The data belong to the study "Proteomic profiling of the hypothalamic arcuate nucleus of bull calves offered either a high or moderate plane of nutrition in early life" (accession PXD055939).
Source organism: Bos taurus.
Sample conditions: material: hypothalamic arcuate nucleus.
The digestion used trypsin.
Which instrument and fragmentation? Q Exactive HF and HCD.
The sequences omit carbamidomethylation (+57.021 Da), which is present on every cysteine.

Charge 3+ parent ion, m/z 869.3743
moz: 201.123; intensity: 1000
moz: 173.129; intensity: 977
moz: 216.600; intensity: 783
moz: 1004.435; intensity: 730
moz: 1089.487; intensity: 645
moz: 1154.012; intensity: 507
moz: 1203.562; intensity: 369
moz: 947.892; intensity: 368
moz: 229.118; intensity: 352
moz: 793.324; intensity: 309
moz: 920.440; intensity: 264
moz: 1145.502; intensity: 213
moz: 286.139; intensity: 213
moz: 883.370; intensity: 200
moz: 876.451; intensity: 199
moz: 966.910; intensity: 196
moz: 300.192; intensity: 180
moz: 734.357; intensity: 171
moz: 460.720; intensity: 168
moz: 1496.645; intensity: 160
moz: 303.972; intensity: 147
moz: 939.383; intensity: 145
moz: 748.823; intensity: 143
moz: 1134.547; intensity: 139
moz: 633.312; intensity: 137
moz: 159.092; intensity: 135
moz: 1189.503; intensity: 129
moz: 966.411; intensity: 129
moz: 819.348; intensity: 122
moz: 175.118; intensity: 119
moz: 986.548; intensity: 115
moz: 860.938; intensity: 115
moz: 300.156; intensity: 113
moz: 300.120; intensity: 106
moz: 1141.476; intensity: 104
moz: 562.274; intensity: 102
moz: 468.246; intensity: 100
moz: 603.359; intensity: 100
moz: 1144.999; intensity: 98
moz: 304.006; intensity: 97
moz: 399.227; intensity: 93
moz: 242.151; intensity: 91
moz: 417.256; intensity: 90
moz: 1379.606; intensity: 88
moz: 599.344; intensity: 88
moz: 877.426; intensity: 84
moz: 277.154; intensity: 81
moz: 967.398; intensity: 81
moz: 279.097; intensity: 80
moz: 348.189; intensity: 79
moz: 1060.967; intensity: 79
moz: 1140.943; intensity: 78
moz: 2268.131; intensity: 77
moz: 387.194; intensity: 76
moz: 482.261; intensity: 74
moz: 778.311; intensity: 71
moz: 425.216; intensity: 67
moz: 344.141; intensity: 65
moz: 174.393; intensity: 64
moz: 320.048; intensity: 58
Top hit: VEPSDFSEDSDYDSIWTAHSYR, probability 0.90
Modified residues: none; Molecular formula: C114H156N28O43; Calculated mass: 2605.0881 Da; Error: +5.0 ppm; Share of listed intensity explained: 28%; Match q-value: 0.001; Residues whose order the peaks leave open: V1-E2, P3-F6, S7-I15, S20-Y21
Peaks accounted for: immonium W (159.092), y1 (175.118), a2 (201.123), b2 (229.118), PSD internal (300.120), y3 (425.216), y7(2+) (460.720), y4 (562.274), y5 (633.312), y6 (734.357), y12-NH3(2+) (748.823), y7 (920.440), y16(2+) (966.411), y16(2+) 13C (966.910), y20(2+) (1189.503), y12-NH3 (1496.645)